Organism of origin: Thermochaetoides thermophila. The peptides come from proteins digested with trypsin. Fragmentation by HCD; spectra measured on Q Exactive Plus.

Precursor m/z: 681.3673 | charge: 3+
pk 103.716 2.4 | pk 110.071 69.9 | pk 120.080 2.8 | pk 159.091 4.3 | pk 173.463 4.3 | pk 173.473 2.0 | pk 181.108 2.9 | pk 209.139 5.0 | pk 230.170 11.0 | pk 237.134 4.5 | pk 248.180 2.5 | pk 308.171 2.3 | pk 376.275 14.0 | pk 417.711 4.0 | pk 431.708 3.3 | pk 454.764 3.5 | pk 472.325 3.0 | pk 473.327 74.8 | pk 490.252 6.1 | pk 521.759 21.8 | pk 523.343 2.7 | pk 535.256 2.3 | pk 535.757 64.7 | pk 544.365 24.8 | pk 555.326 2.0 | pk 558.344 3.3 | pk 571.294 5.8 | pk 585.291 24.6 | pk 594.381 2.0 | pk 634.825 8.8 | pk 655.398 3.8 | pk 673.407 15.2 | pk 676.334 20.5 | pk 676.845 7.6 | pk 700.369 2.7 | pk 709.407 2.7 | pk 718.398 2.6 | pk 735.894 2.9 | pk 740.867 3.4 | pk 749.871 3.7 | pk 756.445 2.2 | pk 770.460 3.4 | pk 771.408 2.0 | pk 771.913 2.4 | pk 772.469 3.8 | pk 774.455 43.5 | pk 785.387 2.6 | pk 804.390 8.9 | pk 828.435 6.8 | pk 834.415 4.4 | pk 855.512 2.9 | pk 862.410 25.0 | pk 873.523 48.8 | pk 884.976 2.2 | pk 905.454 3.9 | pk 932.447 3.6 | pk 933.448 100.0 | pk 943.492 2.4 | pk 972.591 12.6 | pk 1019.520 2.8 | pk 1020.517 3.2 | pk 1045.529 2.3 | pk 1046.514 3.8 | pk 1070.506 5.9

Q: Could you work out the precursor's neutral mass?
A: That works out to 2041.080 Da: (m/z − 1.00728) × 3.

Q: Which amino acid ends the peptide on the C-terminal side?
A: K = lysine.

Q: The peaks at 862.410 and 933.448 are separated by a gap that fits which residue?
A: Subtraction gives 71.038, which matches the residue mass of alanine (A) (71.037).

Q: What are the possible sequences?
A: (tmt)-MEWWAHVVTEAPK(tmt)
ID confidence: 99%

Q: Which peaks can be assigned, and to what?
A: 376.275 y1+, 473.327 y2+, 544.365 y3+, 673.407 y4+, 774.455 y5+, 873.523 y6+, 972.591 y7+, 555.326 y8++, 490.252 b2+, 676.334 b3+, 862.410 b4+, 933.448 b5+, 1070.506 b6+, 535.757 b6++, 585.291 b7++, 634.825 b8++, 749.871 b10++, 785.387 b11++, 655.398 y4-H2O+, 756.445 y5-H2O+, 855.512 y6-H2O+, 740.867 b10-H2O++, 834.415 a4+, 905.454 a5+, 209.139 int(HV-CO), 237.134 int(HV), 308.171 int(AHV), 110.071 immonium H, 159.091 immonium W, 230.170 tag ion

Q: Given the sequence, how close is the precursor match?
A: A theoretical m/z of 681.3693 puts the error at -2.9 ppm.